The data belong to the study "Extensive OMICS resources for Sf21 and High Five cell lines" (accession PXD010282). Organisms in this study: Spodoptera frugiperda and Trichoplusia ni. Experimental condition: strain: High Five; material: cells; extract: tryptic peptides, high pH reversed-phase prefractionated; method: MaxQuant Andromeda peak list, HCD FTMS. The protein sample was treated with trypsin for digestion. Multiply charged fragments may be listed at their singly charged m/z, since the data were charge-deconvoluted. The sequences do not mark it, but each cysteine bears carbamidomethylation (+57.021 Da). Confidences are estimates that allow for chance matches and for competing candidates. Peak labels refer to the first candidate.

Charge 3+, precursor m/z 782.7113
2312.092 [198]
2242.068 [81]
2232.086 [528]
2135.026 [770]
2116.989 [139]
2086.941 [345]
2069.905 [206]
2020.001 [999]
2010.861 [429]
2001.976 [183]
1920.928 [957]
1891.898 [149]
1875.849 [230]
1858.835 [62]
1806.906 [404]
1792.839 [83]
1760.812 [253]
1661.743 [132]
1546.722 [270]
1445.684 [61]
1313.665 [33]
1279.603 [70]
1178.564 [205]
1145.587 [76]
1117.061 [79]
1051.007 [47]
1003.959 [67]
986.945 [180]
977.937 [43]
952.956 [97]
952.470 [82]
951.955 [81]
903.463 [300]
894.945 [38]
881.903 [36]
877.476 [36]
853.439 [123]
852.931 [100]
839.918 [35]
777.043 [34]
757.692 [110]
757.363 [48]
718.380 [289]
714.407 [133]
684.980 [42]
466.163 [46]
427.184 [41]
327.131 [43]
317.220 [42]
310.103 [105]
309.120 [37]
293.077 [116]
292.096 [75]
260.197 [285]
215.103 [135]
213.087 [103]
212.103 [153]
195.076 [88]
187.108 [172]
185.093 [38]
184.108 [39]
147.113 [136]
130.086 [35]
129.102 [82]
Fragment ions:
| m/z | ion |
|---|---|
| 147.113 | y1 |
| 260.197 | y2 |
| 1145.587 | y9 |
| 852.931 | y14²⁺ |
| 903.463 | y15²⁺ |
| 1920.928 | y16 |
| 2020.001 | y17 |
| 2135.026 | y18 |
| 2232.086 | y19 |
| 212.103 | b2 |
| 327.131 | b3 |
| 2086.941 | b18 |
| 129.102 | y1-H2O |
| 130.086 | y1-NH3 |
| 894.945 | y15-NH3²⁺ |
| 951.955 | y16-H2O²⁺ |
| 2001.976 | y17-H2O |
| 195.076 | b2-NH3 |
| 309.120 | b3-H2O |
| 310.103 | b3-NH3 |
| 977.937 | b17-NH3²⁺ |
| 2069.905 | b18-NH3 |
| 184.108 | a2 |
| 777.043 | precursor-NH3³⁺ |
| 185.093 | int. PD-CO |
| 187.108 | int. DV-CO |
| 213.087 | int. PD |
| 215.103 | int. DV |
| 427.184 | int. PDVD |
| 853.439 | y14²⁺ iso1 |
Matches: {"NPDVDTSFLPDREREEADLK": "fairly high, 90%"}
PTMs: none
Molecular formula: C99H156N28O38
Theoretical neutral mass: 2345.1135 Da
Precursor error: -0.6 ppm
Explained intensity: 59%
Measured neutral mass: 2345.112 Da
Residues whose order the peaks leave open: S7-D11, R12-D18